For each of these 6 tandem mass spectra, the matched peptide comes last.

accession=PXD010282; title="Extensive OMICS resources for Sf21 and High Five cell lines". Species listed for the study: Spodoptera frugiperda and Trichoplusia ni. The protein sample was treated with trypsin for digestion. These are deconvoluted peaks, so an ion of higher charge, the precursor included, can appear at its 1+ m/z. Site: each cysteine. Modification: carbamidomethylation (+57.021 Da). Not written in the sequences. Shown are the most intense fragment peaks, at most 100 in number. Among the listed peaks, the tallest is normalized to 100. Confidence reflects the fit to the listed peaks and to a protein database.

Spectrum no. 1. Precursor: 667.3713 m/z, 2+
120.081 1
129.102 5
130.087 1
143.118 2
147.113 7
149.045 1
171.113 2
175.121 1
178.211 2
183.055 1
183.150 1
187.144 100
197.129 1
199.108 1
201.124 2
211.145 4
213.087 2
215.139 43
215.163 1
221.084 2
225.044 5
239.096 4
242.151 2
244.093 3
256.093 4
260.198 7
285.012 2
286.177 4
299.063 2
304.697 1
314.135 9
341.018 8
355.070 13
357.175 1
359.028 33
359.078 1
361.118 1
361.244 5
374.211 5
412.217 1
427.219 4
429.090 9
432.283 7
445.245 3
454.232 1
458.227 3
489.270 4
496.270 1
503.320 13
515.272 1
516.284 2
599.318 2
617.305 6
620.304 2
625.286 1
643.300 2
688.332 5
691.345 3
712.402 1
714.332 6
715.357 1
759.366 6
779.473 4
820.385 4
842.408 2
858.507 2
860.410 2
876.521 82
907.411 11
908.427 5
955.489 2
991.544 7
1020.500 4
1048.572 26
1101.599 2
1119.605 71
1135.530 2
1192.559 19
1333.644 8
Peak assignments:
- y1, 147.113
- y2, 260.198
- y3, 361.244
- y4, 432.283
- y5, 503.320
- y7, 779.473
- y8, 876.521
- y9, 991.544
- y10, 1048.572
- y11, 1119.605
- b2, 215.139
- b3, 286.177
- b5, 458.227
- y1-H2O, 129.102
- y1-NH3, 130.087
- y8-H2O, 858.507
- y11-H2O, 1101.599
- b2-H2O, 197.129
- b10-H2O, 955.489
- a2, 187.144
- int PL-CO, 183.150
- int PL, 211.145
- int DP, 213.087
- int LAG, 242.151
- int AGD, 244.093
- int LAGD, 357.175
- int PLY, 374.211
- int PLYA, 445.245
- int PLYAA, 516.284
Possible identities:
1. TLAGDPLYAATLK [0.99]
Molecular formula: C61H100N14O19
Bond coverage: 10 of 12
Protein match: Dihydroxyacetone phosphate acyltransferase (LOC113499078, A0A7E5W3X0)
Neutral mass: 1332.728 Da

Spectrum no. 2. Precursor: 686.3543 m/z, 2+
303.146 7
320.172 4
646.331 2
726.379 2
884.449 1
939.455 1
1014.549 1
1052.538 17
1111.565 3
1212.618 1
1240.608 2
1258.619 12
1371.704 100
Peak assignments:
- y6, 726.379
- y8, 884.449
- y10, 1052.538
- b2, 320.172
- b6, 646.331
- b10, 1111.565
- b11, 1240.608
- b2-NH3, 303.146
- a11, 1212.618
- prec, 1371.704
Possible identities:
1. YRPAASPPRDEL [0.90]
Molecular formula: C60H94N18O19
Bond coverage: 5 of 11
Protein match: Antichymotrypsin-2-like isoform X3 (LOC113492637, A0A7E5VCJ4)
Neutral mass: 1370.694 Da

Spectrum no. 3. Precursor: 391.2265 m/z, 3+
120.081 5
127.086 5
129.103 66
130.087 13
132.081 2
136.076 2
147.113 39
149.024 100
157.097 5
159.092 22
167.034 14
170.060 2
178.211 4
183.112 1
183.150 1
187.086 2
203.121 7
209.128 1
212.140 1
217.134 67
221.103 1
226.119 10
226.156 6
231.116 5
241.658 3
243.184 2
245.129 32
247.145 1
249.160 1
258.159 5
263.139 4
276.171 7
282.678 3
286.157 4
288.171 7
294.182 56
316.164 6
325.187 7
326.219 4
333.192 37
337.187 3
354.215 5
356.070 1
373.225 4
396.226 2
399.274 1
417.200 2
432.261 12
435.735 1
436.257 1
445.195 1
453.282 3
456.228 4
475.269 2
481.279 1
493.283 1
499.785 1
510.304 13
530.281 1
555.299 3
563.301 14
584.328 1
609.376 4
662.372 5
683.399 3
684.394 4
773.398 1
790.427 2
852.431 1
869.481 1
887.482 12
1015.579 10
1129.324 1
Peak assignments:
- y1, 147.113
- y2, 333.192
- y3, 432.261
- y4, 563.301
- y5, 662.372
- y6, 790.427
- y7, 887.482
- y8, 1015.579
- b2, 157.097
- b5, 510.304
- b6, 609.376
- y1-NH3, 130.087
- y2-NH3, 316.164
- y6-NH3, 773.398
- y7-NH3++, 435.735
- b4-NH3++, 183.112
- b5-NH3++, 247.145
- a2, 129.103
- int PQV, 325.187
- int KPQ, 354.215
- int VKPQ, 453.282
- int PQVM, 456.228
- int PQVMV, 555.299
- imm(W), 159.092
Possible identities:
1. GVKPQVMVWK [0.99]
Molecular formula: C55H90N14O12S
Bond coverage: 8 of 9
Protein match: Methenyltetrahydrofolate synthase domain-containing protein (LOC113494764, A0A7E5VLE4)
Neutral mass: 1170.658 Da

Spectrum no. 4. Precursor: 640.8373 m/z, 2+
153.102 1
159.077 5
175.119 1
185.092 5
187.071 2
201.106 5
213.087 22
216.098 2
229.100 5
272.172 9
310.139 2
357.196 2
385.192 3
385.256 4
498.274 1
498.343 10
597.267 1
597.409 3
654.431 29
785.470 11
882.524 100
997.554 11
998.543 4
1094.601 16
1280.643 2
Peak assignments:
- y1, 175.119
- y2, 272.172
- y3, 385.256
- y4, 498.343
- y5, 597.409
- y6, 654.431
- y7, 785.470
- y8, 882.524
- y9, 997.554
- y10, 1094.601
- b2, 187.071
- a2, 159.077
- int PD-CO, 185.092
- int PM-CO, 201.106
- int PD, 213.087
- int PM, 229.100
- int PDP, 310.139
- int PMGV, 385.192
- int PMGVI, 498.274
- int PDPMGV, 597.267
Possible identities:
1. DAPDPMGVIIPR [0.99]
Molecular formula: C56H93N15O17S
Bond coverage: 10 of 11
Protein match: Protein timeless homolog (LOC113500526, A0A7E5W9J4)
Neutral mass: 1279.660 Da

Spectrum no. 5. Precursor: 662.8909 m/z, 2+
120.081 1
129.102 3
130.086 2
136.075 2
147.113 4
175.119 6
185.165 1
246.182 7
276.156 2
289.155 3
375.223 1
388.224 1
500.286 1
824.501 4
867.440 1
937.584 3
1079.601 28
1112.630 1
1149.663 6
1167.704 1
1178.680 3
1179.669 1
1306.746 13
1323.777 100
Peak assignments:
- y1, 147.113
- y2, 246.182
- y9, 1112.630
- b9, 1079.601
- b10, 1178.680
- y1-H2O, 129.102
- y1-NH3, 130.086
- a2, 185.165
Possible identities:
1. VLWRPQLADVK [0.90]
Molecular formula: C62H101N17O15
Bond coverage: 3 of 10
Protein match: Uncharacterized protein LOC113495719 (LOC113495719, A0A7E5VQ18)
Neutral mass: 1323.767 Da

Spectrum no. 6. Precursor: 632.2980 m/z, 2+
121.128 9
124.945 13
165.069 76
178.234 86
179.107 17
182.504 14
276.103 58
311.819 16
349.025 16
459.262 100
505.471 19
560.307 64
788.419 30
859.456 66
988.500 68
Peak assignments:
- y4, 459.262
- y5, 560.307
- y7, 788.419
- y8, 859.456
- y9, 988.500
- b2, 276.103
Possible identities:
1. M[+15.9949]QEADITPSQK [0.99]
Molecular formula: C51H86N14O21S
Bond coverage: 5 of 10
Protein match: Leucine-rich PPR motif-containing protein, mitochondrial-like (LOC113501818, A0A7E5WDZ9)
Neutral mass: 1262.581 Da